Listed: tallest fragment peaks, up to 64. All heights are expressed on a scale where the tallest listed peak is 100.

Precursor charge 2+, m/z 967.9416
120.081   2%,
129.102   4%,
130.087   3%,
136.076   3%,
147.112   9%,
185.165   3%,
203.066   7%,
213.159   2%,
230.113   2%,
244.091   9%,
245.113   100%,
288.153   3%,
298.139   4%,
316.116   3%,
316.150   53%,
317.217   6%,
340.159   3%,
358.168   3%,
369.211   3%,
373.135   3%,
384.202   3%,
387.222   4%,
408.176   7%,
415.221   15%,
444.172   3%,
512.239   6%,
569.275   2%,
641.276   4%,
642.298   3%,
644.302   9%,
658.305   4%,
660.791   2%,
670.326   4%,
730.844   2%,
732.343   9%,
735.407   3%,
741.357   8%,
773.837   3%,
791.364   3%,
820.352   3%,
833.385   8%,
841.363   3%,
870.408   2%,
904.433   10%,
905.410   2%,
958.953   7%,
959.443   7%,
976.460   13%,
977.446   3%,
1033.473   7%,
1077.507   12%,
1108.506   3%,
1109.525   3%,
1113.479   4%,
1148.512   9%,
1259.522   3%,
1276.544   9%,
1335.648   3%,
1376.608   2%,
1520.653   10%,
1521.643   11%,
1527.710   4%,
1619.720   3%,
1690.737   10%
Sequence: SDLVNEEATGQFHVYPE
Certainty: confident, 99%
Formula: C85H123N21O31
Calculated mass: 1933.8694 Da
Precursor error: -0.4 ppm
Order taken from the database: S1-D2, N5-E6, E7-A8, G10-Q11, H13-V14, P16-E17
Assigned peaks:
mz,ion
245.11,y2+
408.18,y3+
644.30,y5+
791.36,y6+
976.46,y8+
1077.51,y9+
1520.65,y13+
1619.72,y14+
203.07,b2+
316.15,b3+
415.22,b4+
658.31,b6+
959.44,b9+
1527.71,b14+
1690.74,b15+
298.14,b3-H2O+
512.24,b5-NH3+
641.28,b6-NH3+
841.36,b8-NH3+
288.15,a3+
387.22,a4+
958.95,precursor-H2O++
185.17,int(LV-CO)
213.16,int(LV)
230.11,int(ATG)
244.09,int(NE)
373.14,int(NEE)
384.20,int(FHV)
444.17,int(NEEA)
120.08,imm F
136.08,imm Y
1521.64,y13+ isotope

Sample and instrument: The biological source of the sample is Homo sapiens. Sample details: material: colorectal tissue, microdissected cells (FFPE); clinical group: cancer. Ions fragmented via HCD.